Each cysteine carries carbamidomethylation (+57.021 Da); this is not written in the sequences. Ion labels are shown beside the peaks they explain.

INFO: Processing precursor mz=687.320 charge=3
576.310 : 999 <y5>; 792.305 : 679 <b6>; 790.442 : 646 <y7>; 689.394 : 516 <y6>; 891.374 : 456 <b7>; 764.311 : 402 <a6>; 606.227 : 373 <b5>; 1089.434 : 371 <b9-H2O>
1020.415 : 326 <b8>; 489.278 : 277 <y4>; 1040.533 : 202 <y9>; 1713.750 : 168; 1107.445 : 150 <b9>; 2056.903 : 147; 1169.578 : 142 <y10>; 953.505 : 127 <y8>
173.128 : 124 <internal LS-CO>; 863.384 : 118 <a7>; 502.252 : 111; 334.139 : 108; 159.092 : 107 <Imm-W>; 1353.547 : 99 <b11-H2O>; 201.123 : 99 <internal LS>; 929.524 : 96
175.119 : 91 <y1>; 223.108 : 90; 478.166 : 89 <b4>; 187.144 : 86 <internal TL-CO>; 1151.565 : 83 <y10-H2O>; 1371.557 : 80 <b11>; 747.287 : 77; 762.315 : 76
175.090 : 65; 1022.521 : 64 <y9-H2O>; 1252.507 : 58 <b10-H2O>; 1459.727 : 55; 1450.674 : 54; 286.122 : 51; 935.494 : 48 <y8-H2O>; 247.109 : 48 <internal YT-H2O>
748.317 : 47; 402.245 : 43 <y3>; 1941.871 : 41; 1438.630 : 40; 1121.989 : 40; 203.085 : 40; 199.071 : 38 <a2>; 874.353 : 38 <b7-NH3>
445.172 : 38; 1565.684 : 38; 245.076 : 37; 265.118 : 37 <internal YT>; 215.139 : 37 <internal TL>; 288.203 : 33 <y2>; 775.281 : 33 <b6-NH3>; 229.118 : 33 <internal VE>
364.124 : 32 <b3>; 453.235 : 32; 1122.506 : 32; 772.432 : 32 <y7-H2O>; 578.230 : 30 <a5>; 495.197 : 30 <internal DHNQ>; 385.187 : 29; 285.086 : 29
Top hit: (pyro)-QDHNQWVESYTLSSNLR [99%]
Molecular formula: C89H130N26O31
Theoretical neutral mass: 2058.9395 Da
Intensity explained: 83%
Bond coverage: 14 of 16
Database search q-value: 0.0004
Observed mass: 2058.938 Da
Order not fixed by the main ion series: Q1-H3

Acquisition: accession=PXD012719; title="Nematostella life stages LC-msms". Sample source (organism): Nematostella vectensis. The digestion used trypsin. Measured on Q Exactive. Fragment peaks have been charge-reduced to 1+ wherever their charge could be determined.